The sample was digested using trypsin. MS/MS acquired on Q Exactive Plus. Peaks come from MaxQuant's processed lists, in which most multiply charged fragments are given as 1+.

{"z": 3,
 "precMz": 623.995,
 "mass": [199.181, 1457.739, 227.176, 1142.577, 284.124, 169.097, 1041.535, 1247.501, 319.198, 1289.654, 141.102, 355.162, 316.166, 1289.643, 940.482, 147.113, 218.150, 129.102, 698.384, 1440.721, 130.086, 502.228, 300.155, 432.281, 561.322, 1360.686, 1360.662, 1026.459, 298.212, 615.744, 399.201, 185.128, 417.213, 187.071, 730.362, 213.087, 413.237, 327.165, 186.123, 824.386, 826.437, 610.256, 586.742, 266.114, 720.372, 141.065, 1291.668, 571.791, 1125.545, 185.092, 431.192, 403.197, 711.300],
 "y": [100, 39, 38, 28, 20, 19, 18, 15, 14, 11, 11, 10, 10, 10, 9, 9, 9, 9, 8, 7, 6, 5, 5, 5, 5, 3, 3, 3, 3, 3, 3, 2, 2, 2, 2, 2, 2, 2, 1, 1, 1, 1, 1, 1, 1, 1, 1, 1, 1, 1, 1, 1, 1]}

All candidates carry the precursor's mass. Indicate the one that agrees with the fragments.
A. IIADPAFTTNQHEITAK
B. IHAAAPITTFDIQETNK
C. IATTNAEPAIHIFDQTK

Selected: A, IIADPAFTTNQHEITAK. The b and y ion matches total 17 for A, 2 for B and 2 for C.

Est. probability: 99%
Annotated peaks:
- y1-H2O, 129.102
- y1-NH3, 130.086
- PA-CO internal, 141.102
- y1, 147.113
- PA internal, 169.097
- DP-CO internal, 185.092
- IA internal, 185.128
- AD internal, 187.071
- a2, 199.181
- DP internal, 213.087
- y2, 218.150
- b2, 227.176
- ADP internal, 284.124
- b3, 298.212
- IAD internal, 300.155
- PAF internal, 316.166
- y3, 319.198
- ADPA internal, 355.162
- b4, 413.237
- PAFT internal, 417.213
- DPAF internal, 431.192
- y4, 432.281
- y5, 561.322
- y10++, 571.791
- y6, 698.384
- y13-H2O++, 720.372
- y7, 826.437
- y8, 940.482
- y9, 1041.535
- y10-NH3, 1125.545
- y10, 1142.577
- y11, 1289.654
- y12, 1360.686
- y13-NH3, 1440.721
- y13, 1457.739